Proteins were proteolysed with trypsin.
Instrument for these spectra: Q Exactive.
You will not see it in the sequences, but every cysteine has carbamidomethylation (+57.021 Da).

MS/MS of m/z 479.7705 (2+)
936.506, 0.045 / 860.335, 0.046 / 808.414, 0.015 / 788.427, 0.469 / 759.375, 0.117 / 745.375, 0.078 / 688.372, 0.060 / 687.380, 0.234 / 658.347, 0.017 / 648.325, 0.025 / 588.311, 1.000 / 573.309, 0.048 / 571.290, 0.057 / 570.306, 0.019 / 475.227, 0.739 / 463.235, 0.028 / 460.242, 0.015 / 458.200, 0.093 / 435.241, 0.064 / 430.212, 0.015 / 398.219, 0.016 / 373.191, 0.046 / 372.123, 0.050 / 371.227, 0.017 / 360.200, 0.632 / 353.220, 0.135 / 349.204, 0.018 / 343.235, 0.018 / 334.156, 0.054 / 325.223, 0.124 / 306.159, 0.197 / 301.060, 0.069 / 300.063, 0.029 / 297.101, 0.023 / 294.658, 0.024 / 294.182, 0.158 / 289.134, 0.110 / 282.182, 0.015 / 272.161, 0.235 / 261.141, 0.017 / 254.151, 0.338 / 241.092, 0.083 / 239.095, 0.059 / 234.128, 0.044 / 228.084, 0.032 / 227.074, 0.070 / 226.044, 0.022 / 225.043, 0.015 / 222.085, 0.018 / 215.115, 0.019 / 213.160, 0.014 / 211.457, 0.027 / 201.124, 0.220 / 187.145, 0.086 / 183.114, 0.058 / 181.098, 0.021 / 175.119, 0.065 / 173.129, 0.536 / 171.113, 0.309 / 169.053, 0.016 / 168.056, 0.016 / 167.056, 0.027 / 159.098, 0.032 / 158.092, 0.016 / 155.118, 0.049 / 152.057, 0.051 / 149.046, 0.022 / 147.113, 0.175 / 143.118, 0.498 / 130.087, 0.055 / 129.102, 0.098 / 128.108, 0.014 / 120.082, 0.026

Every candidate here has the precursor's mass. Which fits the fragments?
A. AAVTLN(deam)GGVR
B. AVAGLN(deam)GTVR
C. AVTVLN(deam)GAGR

Choose C, AVTVLN(deam)GAGR. Per candidate, the matched b and y ions number 1 for A, 3 for B and 10 for C.

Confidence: firm
Peak assignments: 175.119: y1, 360.200: y4, 475.227: y5, 588.311: y6, 294.658: y6++, 687.380: y7, 788.427: y8, 171.113: b2, 272.161: b3, 371.227: b4, 158.092: y1-NH3, 215.115: y2-NH3, 458.200: y5-NH3, 571.290: y6-NH3, 435.241: y9-H2O++, 254.151: b3-H2O, 353.220: b4-H2O, 143.118: a2, 343.235: a4, 173.129: internal-VT-CO, 183.114: internal-VT-H2O, 201.124: internal-VT, 213.160: internal-VL